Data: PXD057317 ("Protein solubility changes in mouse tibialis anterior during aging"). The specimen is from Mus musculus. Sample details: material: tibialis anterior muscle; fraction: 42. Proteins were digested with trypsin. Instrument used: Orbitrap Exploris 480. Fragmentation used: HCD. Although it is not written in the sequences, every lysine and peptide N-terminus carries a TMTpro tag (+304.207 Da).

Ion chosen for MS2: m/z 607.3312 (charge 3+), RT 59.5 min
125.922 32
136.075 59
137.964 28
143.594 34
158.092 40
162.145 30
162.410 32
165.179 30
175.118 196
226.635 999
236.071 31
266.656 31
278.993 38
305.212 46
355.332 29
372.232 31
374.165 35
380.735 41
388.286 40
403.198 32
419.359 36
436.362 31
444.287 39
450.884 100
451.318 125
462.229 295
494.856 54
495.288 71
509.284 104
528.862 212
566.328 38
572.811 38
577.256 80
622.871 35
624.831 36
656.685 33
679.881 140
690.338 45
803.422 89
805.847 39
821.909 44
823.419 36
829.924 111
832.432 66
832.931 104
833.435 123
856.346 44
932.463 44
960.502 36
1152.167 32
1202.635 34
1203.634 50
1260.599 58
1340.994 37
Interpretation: RVAEQELLDASER
Match probability: 99%
Molecular formula: C70[13C]7H131N21[15N]2O27
Theoretical neutral mass: 1818.9760 Da
Precursor mass error: -2.3 ppm
Explained intensity: 28%
Backbone bonds with an ion: 8 of 12
Protein match: Myosin-4 (Myh4, Q5SX39)
Organism: Mus musculus
Neutral mass: 1818.972 Da
Peak identities: 158.092 = y1-NH3 | 175.118 = y1 | 305.212 = tag ion | 374.165 = y3-NH3 | 380.735 = b4 2+ | 462.229 = y4 | 509.284 = b6 2+ | 577.256 = y5 | 679.881 = b9 2+ | 690.338 = y6 | 803.422 = y7 | 932.463 = y8 | 1260.599 = y11